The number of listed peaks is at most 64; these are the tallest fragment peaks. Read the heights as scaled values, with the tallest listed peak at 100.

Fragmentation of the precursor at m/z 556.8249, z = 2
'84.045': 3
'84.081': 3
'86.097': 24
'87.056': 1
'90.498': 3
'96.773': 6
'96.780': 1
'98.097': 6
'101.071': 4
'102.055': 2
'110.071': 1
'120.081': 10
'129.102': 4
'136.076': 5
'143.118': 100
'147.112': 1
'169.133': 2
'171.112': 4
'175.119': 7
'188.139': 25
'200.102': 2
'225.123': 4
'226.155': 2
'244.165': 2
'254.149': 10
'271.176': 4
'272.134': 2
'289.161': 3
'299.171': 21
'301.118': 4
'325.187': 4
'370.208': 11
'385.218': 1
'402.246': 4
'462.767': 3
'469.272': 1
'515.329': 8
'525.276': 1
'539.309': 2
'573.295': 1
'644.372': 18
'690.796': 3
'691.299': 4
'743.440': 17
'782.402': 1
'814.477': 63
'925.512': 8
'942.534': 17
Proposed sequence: (cam)-IQAVELINR [90%]
Precursor mass error: +0.3 ppm; Intensity explained: 76%; Bonds covered: 8 of 8; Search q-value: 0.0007; Measured neutral mass: 1111.635 Da; Residues whose order the peaks leave open: none
Ion assignments: immonium E-H2O = 84.045, immonium L/I = 86.097, immonium N = 87.056, immonium Q = 101.071, immonium E = 102.055, a_1 = 143.118, b_1 = 171.112, y_1 = 175.119, int QA = 200.102, a_2 = 271.176, y_2-NH3 = 272.134, y_2 = 289.161, b_2 = 299.171, b_3 = 370.208, y_3-NH3 = 385.218, y_3 = 402.246, y_8-H2O^2 = 462.767, b_4 = 469.272, y_4 = 515.329, y_5 = 644.372, y_6 = 743.440, y_7 = 814.477, y_8-NH3 = 925.512, y_8 = 942.534

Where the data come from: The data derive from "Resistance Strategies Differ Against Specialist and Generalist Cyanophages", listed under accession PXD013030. Sample details: organism: Synechococcus; treatment: cyanophage infection. The digestion used trypsin. Tandem mass spectra were obtained on Q Exactive by means of HCD fragmentation.